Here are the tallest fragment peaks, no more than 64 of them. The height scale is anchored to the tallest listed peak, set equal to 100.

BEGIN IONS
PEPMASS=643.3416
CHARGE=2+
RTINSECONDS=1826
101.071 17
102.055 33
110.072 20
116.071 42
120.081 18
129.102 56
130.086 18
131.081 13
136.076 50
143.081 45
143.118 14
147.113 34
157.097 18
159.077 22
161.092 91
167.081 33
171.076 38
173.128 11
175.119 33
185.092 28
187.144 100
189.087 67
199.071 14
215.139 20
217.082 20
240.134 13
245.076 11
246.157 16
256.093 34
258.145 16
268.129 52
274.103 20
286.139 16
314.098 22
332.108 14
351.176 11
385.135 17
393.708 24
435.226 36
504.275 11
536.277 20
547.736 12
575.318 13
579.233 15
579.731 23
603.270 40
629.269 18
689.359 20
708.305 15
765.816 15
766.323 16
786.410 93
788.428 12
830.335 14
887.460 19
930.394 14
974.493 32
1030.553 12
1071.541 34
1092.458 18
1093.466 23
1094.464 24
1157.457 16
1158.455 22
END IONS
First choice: TLPSTPNATNAAK, 99%
Chemical formula: C54H92N16O20; Calculated monoisotopic mass: 1284.6674 Da; Mass error: +1.0 ppm; Protein: Flap endonuclease 1 (Fen1, Q7K7A9); Species: Drosophila melanogaster; Stretches of unproven order: T1-L2, T9-A12
Matched peaks: 147.113 -> y1, 504.275 -> y5, 575.318 -> y6, 689.359 -> y7, 786.410 -> y8, 393.708 -> y8^2+, 887.460 -> y9, 974.493 -> y10, 1071.541 -> y11, 536.277 -> y11^2+, 215.139 -> b2, 129.102 -> y1-18, 130.086 -> y1-17, 435.226 -> y9-18^2+, 187.144 -> a2, 268.129 -> int(PST-18), 286.139 -> int(PST)

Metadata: Sample organism: Drosophila melanogaster. Enzymatic digestion was performed using trypsin. Instrument: Q Exactive (fragmentation by HCD).